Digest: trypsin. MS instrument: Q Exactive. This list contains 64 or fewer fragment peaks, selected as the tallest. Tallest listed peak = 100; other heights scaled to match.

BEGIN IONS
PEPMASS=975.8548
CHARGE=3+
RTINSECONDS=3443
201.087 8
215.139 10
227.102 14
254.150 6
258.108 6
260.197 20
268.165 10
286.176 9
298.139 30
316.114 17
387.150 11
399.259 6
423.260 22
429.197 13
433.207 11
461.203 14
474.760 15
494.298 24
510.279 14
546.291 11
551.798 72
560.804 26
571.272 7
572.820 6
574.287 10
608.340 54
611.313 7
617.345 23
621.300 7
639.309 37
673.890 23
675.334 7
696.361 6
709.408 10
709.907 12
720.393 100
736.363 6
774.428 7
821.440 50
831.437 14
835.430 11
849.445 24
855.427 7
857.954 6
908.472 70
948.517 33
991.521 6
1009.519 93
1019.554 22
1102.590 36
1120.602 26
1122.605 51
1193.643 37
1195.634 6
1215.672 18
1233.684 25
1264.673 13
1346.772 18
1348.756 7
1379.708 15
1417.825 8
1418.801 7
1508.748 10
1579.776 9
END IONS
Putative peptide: not identified